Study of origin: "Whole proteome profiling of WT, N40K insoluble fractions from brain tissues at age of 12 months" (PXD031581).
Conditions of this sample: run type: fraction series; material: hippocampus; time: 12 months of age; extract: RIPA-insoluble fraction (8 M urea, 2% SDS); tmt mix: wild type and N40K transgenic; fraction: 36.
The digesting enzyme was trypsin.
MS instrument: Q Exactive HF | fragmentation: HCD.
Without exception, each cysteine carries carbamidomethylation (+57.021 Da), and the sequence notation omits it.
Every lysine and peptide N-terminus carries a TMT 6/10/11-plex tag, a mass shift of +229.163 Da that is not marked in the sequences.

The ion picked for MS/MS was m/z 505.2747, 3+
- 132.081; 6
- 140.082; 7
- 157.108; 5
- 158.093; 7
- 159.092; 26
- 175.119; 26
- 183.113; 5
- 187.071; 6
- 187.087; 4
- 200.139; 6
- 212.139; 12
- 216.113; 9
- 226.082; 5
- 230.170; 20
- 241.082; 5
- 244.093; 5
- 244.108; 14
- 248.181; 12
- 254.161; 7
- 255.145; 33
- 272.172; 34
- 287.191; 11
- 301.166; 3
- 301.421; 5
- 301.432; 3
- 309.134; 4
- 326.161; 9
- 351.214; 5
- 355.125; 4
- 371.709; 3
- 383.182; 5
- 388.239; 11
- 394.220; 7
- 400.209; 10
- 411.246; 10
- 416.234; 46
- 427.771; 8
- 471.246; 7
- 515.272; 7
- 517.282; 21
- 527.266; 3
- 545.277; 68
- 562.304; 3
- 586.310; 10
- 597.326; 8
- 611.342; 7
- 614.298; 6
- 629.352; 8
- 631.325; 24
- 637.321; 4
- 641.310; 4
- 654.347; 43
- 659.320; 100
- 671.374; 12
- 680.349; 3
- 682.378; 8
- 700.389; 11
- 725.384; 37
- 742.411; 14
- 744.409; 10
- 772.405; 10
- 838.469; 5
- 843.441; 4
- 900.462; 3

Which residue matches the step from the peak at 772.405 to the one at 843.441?
The observed gap, 71.036, agrees with the residue mass of alanine (A), 71.037.

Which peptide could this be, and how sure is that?
GEENLAGWRPR
Probability correct: 0.99

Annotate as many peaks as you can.
157.108 [y1-18]; 158.093 [y1-17]; 159.092 [immonium W]; 175.119 [y1]; 216.113 [int. GW-28]; 226.082 [int. EN-18]; 230.170 [intact tag]; 244.093 [int. EN]; 244.108 [int. GW]; 254.161 [y2-18]; 255.145 [y2-17]; 272.172 [y2]; 287.191 [b1]; 371.709 [y6^2]; 388.239 [a2]; 400.209 [int. GWR]; 411.246 [y3-17]; 416.234 [b2]; 471.246 [int. AGWR]; 517.282 [a3]; 527.266 [b3-18]; 545.277 [b3]; 597.326 [y4-17]; 631.325 [a4]; 641.310 [b4-18]; 654.347 [y5-17]; 659.320 [b4]; 671.374 [y5]; 725.384 [y6-17]; 742.411 [y6]; 744.409 [a5]; 772.405 [b5]; 838.469 [y7-17]; 843.441 [b6]; 900.462 [b7]

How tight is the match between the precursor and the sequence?
Using the theoretical m/z of 505.2739, one obtains an error of +1.5 ppm.

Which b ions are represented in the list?
b1, b2, b3, b4, b5, b6 and b7.

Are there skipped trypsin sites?
None present.

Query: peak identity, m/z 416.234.
You are looking at b2 at m/z 416.234, which corresponds to the first 2 residues (GE), charge 1+.